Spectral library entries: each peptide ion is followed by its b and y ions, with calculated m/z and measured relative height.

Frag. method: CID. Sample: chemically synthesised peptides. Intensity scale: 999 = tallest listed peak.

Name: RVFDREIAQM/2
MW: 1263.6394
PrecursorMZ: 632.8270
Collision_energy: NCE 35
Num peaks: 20
256.177 10 b2
278.117 30 y2
337.690 90 b5 2+
349.154 20 y3
402.212 190 b6 2+
403.245 60 b3
458.754 120 b7 2+
462.238 10 y4
494.272 160 b8 2+
505.242 20 y8 2+
518.272 999 b4
558.301 310 b9 2+
591.281 70 y5
674.373 40 b5
747.382 929 y6
803.416 20 b6
862.409 40 y7
987.537 20 b8
1009.477 80 y8
1108.546 110 y9

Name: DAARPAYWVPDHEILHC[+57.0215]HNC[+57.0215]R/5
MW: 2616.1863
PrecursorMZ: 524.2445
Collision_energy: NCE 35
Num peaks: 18
187.071 143 b2
373.185 214 b7 2+
459.208 214 y10 3+
466.225 214 b8 2+
515.759 714 b9 2+
529.902 357 y12 3+
562.924 642 y13 3+
564.285 143 b10 2+
582.299 71 b6
586.251 71 y4
619.779 143 y9 2+
624.951 999 y14 3+
679.305 285 y15 3+
688.309 143 y10 2+
745.363 143 b7
746.282 143 y5
794.349 357 y12 2+
931.442 71 b8

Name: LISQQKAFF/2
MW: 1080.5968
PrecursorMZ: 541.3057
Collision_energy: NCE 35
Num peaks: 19
166.086 210 y1
227.175 230 b2
313.155 300 y2
314.207 70 b3
384.192 30 y3
385.232 80 b7 2+
428.222 200 y7 2+
442.266 50 b4
458.766 440 b8 2+
484.764 50 y8 2+
512.287 90 y4
570.325 70 b5
640.345 100 y5
698.420 60 b6
768.404 80 y6
769.457 500 b7
855.436 999 y7
916.525 619 b8
968.520 20 y8

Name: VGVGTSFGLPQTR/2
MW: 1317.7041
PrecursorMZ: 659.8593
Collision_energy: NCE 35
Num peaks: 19
256.166 10 b3
276.167 20 y2
313.187 10 b4
404.225 10 y3
414.235 20 b5
501.267 999 b6
532.280 20 y10 2+
581.814 100 y11 2+
610.325 40 y12 2+
614.362 100 y5
648.335 70 b7
671.383 410 y6
705.357 20 b8
818.452 430 y7
905.484 210 y8
1006.532 60 y9
1043.552 10 b11
1063.553 120 y10
1144.600 10 b12